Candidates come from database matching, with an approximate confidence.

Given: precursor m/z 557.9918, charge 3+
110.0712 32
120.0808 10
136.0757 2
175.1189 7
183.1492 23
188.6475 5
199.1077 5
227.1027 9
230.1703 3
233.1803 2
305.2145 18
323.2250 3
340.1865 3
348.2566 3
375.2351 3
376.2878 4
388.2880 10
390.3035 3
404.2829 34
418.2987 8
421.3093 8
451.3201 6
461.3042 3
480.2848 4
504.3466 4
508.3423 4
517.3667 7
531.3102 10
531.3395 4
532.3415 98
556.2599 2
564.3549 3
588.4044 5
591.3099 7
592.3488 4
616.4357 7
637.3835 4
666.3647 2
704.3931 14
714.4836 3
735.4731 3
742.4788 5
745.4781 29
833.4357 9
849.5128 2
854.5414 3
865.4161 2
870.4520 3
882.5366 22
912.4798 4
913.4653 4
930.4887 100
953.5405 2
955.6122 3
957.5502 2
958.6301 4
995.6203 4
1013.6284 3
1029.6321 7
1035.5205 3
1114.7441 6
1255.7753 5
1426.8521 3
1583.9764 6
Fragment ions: 175.1189 -> y1 | 199.1077 -> internal PE-CO | 227.1027 -> internal PE | 305.2145 -> intact tag | 340.1865 -> internal IPE | 375.2351 -> y3 | 376.2878 -> a1 | 404.2829 -> b1 | 504.3466 -> a2 | 532.3415 -> b2 | 556.2599 -> internal PELSE | 591.3099 -> y5 | 704.3931 -> y6 | 714.4836 -> a4 | 742.4788 -> b4 | 833.4357 -> y7 | 912.4798 -> y8-H2O | 913.4653 -> y8-NH3 | 930.4887 -> y8
Sequence: [TMTpro]-VQPIPELSELSR - near certain
Modified residues: a TMTpro tag on the N-terminus | Monoisotopic mass: 1670.9528 Da | Precursor error: +0.5 ppm | Intensity explained: 54% | Bond coverage: 8 of 11 | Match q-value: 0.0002 | Protein match: Unconventional myosin-XVIIIa (Myo18a, D3ZFD0) | Position in protein: 307-318 | Species: Rattus norvegicus | Precursor neutral mass: 1670.954 Da | Residues the ladder does not order: P3-I4, S8-E9, L10-S11

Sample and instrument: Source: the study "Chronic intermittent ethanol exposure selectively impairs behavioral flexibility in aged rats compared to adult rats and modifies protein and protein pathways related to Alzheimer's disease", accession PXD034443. Sample origin: Rattus norvegicus. Conditions of this sample: material: hippocampus; time: aged (70 weeks old at start); tmt mix: ethanol gavage and water gavage rats; fraction: 1. Protease used: trypsin. Note that the instrument was Q Exactive HF.